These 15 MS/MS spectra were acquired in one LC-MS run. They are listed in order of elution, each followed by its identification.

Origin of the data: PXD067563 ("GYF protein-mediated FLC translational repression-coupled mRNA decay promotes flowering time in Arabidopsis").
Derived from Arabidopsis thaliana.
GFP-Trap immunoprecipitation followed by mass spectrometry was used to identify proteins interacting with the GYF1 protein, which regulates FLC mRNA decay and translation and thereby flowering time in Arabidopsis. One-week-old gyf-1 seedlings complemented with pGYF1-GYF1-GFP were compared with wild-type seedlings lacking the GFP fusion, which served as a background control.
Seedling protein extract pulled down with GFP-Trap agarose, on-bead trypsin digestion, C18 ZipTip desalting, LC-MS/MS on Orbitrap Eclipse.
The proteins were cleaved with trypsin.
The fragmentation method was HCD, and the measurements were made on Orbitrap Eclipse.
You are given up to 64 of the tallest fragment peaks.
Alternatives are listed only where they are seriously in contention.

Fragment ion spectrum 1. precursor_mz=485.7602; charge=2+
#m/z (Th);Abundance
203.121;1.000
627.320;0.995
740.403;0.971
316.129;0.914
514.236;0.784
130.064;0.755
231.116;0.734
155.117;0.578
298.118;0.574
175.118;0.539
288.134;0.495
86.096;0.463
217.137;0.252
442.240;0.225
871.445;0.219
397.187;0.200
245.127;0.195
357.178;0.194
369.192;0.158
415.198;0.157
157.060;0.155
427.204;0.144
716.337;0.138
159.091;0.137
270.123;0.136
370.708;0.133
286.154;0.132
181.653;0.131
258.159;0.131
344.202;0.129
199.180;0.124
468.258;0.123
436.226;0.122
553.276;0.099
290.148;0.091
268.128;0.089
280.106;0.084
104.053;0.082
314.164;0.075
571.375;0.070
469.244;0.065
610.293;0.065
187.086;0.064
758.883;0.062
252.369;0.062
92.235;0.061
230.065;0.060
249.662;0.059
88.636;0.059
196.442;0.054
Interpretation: VMILSHDR
Estimated confidence: 99%
Runners-up: none
Error: -0.8 ppm | Bonds covered: 7 of 7
Peak identities: 86.096: imm L/I, 104.053: imm M, 175.118: y1, 203.121: a2, 231.116: b2, 290.148: y2, 314.164: y5++, 344.202: b3, 370.708: y6++, 427.204: y3, 436.226: y7++, 514.236: y4, 610.293: y5-NH3, 627.320: y5, 740.403: y6, 871.445: y7

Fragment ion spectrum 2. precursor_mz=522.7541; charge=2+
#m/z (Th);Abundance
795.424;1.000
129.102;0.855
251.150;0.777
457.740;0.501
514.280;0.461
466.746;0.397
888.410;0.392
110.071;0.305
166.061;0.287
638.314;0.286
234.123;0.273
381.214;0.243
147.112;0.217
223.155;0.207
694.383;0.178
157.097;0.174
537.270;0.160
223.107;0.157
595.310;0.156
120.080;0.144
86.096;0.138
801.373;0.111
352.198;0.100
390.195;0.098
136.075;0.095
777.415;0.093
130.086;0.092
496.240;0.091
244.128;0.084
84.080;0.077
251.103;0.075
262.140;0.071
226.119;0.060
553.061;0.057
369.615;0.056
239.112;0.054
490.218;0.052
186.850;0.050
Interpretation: GVSYTFGADK
Estimated confidence: 99%
Runners-up: none
Error: +1.2 ppm | Bonds covered: 7 of 9
Peak identities: 84.080: imm K-NH3, 120.080: imm F, 129.102: a2, 130.086: y1-NH3, 136.075: imm Y, 147.112: y1, 157.097: b2, 226.119: b3-H2O, 244.128: b3, 262.140: y2, 390.195: y4, 537.270: y5, 638.314: y6, 801.373: y7, 888.410: y8
Likely co-fragmented peptide: LHTVVDSFK (2+), giving 251.150: b2, 352.198: b3, 381.214: y3, 496.240: y4, 595.310: y5, 795.424: y7

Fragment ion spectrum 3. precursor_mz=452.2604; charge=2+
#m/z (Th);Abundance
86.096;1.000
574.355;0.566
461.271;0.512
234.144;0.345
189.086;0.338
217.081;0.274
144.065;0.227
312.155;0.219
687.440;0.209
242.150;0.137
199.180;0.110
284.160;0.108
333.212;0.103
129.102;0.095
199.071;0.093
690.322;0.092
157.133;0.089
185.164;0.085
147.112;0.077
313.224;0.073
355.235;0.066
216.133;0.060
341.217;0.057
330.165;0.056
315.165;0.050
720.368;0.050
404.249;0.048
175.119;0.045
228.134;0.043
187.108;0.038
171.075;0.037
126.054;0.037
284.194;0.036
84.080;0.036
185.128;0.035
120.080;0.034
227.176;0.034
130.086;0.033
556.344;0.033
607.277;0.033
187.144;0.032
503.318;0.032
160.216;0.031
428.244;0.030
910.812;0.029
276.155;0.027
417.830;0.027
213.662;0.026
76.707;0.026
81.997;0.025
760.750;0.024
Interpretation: DTIIGAVSK
Estimated confidence: 99%
Runners-up: none
Error: -1.2 ppm | Bonds covered: 7 of 8
Peak identities: 84.080: imm K-NH3, 86.096: imm L/I, 129.102: y1-H2O, 130.086: y1-NH3, 147.112: y1, 187.108: int(VS), 189.086: a2, 199.071: b2-H2O, 199.180: int(II-CO), 216.133: y2-H2O, 217.081: b2, 227.176: int(II), 228.134: int(GAV), 234.144: y2, 242.150: int(IGA), 284.194: int(IIG), 312.155: b3-H2O, 315.165: int(GAVS), 330.165: b3, 333.212: y3, 341.217: int(IGAV), 355.235: int(IIGA), 404.249: y4, 461.271: y5, 556.344: y6-H2O, 574.355: y6, 687.440: y7

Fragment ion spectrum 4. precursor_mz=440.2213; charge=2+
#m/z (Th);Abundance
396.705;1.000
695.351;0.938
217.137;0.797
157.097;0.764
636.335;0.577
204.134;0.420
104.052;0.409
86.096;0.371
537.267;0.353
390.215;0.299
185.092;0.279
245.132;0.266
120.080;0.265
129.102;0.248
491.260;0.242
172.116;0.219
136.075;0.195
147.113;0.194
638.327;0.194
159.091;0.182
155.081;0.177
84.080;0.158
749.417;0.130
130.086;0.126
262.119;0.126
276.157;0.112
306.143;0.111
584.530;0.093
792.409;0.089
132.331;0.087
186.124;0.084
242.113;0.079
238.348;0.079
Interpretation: SPGFTWGK
Estimated confidence: 99%
Runners-up: none
Error: -0.7 ppm | Bonds covered: 7 of 7
Peak identities: 84.080: imm K-NH3, 120.080: imm F, 129.102: y1-H2O, 130.086: y1-NH3, 147.113: y1, 155.081: int(PG), 157.097: a2, 159.091: imm W, 185.092: b2, 186.124: y2-H2O, 204.134: y2, 242.113: b3, 306.143: int(GFT), 390.215: y3, 396.705: y7++, 491.260: y4, 638.327: y5, 695.351: y6, 792.409: y7

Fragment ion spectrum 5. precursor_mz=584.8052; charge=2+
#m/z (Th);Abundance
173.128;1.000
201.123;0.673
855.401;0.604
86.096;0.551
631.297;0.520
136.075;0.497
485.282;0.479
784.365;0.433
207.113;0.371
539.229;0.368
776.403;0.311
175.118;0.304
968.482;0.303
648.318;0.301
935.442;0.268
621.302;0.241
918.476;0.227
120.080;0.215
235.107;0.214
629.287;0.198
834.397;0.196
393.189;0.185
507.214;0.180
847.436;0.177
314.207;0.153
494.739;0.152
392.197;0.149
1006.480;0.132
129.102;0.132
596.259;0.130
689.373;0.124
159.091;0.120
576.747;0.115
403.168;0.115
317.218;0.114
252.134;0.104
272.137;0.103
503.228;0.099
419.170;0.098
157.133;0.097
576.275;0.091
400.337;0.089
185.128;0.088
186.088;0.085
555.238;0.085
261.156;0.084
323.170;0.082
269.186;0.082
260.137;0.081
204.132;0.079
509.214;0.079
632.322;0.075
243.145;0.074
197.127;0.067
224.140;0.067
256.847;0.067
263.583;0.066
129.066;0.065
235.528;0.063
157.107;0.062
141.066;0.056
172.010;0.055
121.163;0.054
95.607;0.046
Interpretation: SLIAYTQMNK
Estimated confidence: 99%
Runners-up: none
Error: +0.0 ppm | Bonds covered: 6 of 9
Peak identities: 86.096: imm L/I, 129.102: y1-H2O, 136.075: imm Y, 173.128: a2, 201.123: b2, 243.145: y2-H2O, 261.156: y2, 314.207: b3, 392.197: y3, 503.228: y4-NH3, 621.302: y5, 784.365: y6, 855.401: y7, 968.482: y8

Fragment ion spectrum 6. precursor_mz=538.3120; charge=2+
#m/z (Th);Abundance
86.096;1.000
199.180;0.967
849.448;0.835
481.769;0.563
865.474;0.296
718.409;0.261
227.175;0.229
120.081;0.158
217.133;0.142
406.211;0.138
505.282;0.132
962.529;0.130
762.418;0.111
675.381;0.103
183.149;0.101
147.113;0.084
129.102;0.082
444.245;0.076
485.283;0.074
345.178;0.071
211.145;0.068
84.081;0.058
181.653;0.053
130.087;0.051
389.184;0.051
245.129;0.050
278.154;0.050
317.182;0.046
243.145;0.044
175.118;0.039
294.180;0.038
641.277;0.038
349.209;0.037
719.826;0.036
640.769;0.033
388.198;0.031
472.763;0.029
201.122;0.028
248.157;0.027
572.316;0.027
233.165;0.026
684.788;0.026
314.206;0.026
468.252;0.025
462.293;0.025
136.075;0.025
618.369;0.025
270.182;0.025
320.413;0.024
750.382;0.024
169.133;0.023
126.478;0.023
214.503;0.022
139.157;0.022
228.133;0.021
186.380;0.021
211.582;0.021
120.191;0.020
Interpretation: LISSGIVQMK
Estimated confidence: 99%
Runners-up: none
Error: -1.2 ppm | Bonds covered: 9 of 9
Peak identities: 84.081: imm K-NH3, 86.096: imm L/I, 129.102: y1-H2O, 130.087: y1-NH3, 147.113: y1, 199.180: a2, 201.122: int(IS), 227.175: b2, 228.133: int(VQ), 270.182: int(GIV), 278.154: y2, 314.206: b3, 345.178: int(ISSG), 388.198: y3-H2O, 389.184: y3-NH3, 406.211: y3, 472.763: y9-H2O++, 481.769: y9++, 505.282: y4, 618.369: y5, 675.381: y6, 762.418: y7, 849.448: y8, 962.529: y9
Likely co-fragmented peptide: IPFGAQITTK (2+), giving 211.145: b2, 349.209: y3, 462.293: y4, 718.409: y7, 865.474: y8

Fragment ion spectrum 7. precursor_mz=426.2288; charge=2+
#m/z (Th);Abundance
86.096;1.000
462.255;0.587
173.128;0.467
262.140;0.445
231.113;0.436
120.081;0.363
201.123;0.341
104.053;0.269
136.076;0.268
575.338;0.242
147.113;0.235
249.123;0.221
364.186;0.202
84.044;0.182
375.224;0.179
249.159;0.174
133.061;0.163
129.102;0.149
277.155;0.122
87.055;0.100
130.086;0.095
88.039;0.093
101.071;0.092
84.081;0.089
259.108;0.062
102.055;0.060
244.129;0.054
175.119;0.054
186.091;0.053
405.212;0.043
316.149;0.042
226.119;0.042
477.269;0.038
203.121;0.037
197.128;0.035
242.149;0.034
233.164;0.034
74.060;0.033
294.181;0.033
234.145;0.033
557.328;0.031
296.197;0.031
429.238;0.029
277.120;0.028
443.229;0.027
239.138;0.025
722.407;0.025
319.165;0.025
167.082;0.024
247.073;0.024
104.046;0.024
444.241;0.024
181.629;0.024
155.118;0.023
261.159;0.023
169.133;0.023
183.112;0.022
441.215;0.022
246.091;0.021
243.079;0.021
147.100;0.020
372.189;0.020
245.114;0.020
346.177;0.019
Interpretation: EFLSLDK
Estimated confidence: 99%
Runners-up: none
Error: -0.7 ppm | Bonds covered: 6 of 6
Peak identities: 84.044: imm E-H2O, 84.081: imm K-NH3, 86.096: imm L/I, 88.039: imm D, 102.055: a1, 120.081: imm F, 129.102: y1-H2O, 130.086: y1-NH3, 147.113: y1, 173.128: int(LS-CO), 183.112: int(LS-H2O), 201.123: int(LS), 233.164: int(FL-CO), 244.129: y2-H2O, 245.114: y2-NH3, 249.123: a2, 259.108: b2-H2O, 261.159: int(FL), 262.140: y2, 277.120: b2, 316.149: int(SLD), 372.189: b3-H2O, 375.224: y3, 444.241: y4-H2O, 462.255: y4, 557.328: y5-H2O, 575.338: y5, 722.407: y6

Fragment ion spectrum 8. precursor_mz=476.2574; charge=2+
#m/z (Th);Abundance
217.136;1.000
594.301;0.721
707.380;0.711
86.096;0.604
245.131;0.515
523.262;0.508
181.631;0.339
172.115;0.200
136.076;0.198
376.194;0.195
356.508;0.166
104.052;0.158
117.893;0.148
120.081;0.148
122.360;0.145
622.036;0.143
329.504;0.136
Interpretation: MLIAFGSGR
Estimated confidence: 99%
Runners-up: none
Error: -0.6 ppm | Bonds covered: 4 of 8
Peak identities: 86.096: imm L/I, 104.052: imm M, 120.081: imm F, 217.136: a2, 245.131: b2, 376.194: y4, 523.262: y5, 594.301: y6, 707.380: y7

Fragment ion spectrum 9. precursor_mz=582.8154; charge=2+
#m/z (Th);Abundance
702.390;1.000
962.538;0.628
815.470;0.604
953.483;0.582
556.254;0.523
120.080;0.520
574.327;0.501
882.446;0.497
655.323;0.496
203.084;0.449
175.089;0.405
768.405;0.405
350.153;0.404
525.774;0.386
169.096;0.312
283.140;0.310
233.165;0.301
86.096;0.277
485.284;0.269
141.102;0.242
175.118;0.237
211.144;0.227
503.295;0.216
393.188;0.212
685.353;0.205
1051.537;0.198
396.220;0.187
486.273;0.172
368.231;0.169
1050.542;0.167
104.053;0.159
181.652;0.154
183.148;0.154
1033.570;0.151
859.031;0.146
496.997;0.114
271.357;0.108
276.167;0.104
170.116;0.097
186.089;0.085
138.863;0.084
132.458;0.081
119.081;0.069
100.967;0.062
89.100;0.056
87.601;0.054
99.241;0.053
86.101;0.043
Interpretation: MAFLQANITR
Estimated confidence: 99%
Runners-up: none
Error: +3.5 ppm | Bonds covered: 8 of 9
Peak identities: 86.096: imm L/I, 104.053: imm M, 120.080: imm F, 175.089: a2, 175.118: y1, 186.089: int(AN), 203.084: b2, 276.167: y2, 350.153: b3, 485.284: y4-H2O, 486.273: y4-NH3, 503.295: y4, 574.327: y5, 685.353: y6-NH3, 702.390: y6, 815.470: y7, 962.538: y8, 1033.570: y9

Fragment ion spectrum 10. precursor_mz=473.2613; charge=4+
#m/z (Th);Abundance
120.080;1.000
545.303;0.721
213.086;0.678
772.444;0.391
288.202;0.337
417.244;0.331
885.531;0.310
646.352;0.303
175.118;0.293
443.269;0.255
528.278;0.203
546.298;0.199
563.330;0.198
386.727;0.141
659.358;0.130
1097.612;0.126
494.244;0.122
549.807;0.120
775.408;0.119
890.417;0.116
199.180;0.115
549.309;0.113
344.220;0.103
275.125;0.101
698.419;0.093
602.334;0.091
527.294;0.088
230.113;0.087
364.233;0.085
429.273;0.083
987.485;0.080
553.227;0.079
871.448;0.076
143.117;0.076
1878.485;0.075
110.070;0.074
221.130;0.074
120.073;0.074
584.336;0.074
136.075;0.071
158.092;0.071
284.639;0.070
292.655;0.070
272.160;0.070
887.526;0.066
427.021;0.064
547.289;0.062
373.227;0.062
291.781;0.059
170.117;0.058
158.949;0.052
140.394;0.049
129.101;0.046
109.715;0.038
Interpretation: ILHHTIGLPDFTQELR
Estimated confidence: 99%
Runners-up: none
Error: +0.1 ppm | Bonds covered: 10 of 15
Peak identities: 110.070: imm H, 120.080: imm F, 158.092: y1-NH3, 175.118: y1, 199.180: a2, 213.086: int(PD), 230.113: int(TQ), 272.160: int(TIG), 275.125: int(HH), 288.202: y2, 364.233: b3, 386.727: b7++, 417.244: y3, 443.269: b8++, 494.244: y8-H2O++, 527.294: y4-H2O, 528.278: y4-NH3, 545.303: y4, 549.309: b10++, 549.807: b10++ M+1, 584.336: b5-H2O, 602.334: b5, 646.352: y5, 772.444: b7, 775.408: y6-H2O, 885.531: b8, 987.485: y8-H2O, 1097.612: b10

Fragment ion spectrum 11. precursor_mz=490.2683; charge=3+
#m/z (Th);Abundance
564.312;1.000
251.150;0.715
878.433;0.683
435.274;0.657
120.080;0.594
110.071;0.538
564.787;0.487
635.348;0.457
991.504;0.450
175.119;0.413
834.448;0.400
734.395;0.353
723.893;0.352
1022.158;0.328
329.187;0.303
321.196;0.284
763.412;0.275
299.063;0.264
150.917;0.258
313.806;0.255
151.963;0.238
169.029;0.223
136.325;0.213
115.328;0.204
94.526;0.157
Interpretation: VQLHIGDAAEFLR
Estimated confidence: 99%
Runners-up: none
Error: -0.2 ppm | Bonds covered: 8 of 12
Peak identities: 110.071: imm H, 120.080: imm F, 175.119: y1, 251.150: int(LH), 435.274: y3, 564.312: y4, 564.787: y10++, 635.348: y5, 763.412: b7, 834.448: b8, 878.433: y8, 991.504: y9

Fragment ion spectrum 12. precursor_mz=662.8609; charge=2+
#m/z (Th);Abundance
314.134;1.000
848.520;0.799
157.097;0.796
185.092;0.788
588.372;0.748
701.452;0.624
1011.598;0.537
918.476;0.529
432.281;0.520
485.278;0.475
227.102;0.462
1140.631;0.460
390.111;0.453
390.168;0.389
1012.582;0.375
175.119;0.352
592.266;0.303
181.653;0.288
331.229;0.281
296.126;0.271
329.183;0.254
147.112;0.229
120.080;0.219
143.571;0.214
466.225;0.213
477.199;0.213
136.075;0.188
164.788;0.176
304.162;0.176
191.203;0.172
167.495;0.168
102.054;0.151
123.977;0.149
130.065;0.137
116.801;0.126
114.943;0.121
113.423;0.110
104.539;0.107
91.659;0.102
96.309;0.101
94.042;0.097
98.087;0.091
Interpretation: SPEYFIGVTAIK
Estimated confidence: 99%
Runners-up: none
Error: -0.2 ppm | Bonds covered: 8 of 11
Peak identities: 102.054: imm E, 120.080: imm F, 136.075: imm Y, 147.112: y1, 157.097: a2, 185.092: b2, 227.102: int(PE), 296.126: b3-H2O, 314.134: b3, 329.183: int(GVTA), 331.229: y3, 390.168: int(PEY), 432.281: y4, 477.199: b4, 588.372: y6, 701.452: y7, 848.520: y8, 1011.598: y9, 1140.631: y10

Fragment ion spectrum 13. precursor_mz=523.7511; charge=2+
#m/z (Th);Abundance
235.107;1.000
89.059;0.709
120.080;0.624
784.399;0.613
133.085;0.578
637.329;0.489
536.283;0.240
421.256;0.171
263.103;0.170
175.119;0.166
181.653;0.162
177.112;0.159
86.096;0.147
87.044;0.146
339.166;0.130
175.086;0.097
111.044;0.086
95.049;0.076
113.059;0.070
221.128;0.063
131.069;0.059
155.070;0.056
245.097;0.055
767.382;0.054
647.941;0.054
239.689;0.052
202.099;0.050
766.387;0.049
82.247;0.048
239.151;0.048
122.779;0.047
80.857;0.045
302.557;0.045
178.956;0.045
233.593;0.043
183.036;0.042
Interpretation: DFFTDFVR
Estimated confidence: 95%
Runners-up: none
Error: +0.7 ppm | Bonds covered: 5 of 7
Peak identities: 120.080: imm F, 175.119: y1, 235.107: a2, 263.103: b2, 421.256: y3, 536.283: y4, 637.329: y5, 766.387: y6-H2O, 784.399: y6

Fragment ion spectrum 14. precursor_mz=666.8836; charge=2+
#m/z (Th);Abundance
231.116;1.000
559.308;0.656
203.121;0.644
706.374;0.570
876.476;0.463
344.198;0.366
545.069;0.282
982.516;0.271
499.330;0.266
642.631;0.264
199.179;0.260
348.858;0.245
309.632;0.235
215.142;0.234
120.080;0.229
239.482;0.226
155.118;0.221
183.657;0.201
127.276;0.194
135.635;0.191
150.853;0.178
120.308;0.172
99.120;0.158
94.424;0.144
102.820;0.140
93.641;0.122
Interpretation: VMLIAVFPSVEK
Estimated confidence: 90%
Runners-up: none
Error: +0.3 ppm | Bonds covered: 5 of 11
Peak identities: 120.080: imm F, 203.121: a2, 231.116: b2, 344.198: b3, 559.308: y5, 706.374: y6, 876.476: y8

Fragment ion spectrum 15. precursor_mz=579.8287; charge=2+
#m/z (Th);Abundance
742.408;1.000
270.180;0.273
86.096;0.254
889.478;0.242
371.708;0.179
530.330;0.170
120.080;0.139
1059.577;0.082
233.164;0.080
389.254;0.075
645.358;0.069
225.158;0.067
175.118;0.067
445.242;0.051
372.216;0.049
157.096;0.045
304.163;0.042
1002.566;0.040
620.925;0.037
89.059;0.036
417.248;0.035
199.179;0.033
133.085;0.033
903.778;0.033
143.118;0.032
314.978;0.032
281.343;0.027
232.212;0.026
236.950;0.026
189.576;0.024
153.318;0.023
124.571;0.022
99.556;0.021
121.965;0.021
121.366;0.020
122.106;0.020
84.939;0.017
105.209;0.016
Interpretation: VGLFPDLLER
Estimated confidence: 99%
Runners-up: none
Error: -1.4 ppm | Bonds covered: 9 of 9
Peak identities: 86.096: imm L/I, 120.080: imm F, 157.096: b2, 175.118: y1, 270.180: b3, 304.163: y2, 371.708: y6++, 389.254: a4, 417.248: b4, 445.242: y7++, 530.330: y4, 645.358: y5, 742.408: b7, 889.478: y7, 1002.566: y8, 1059.577: y9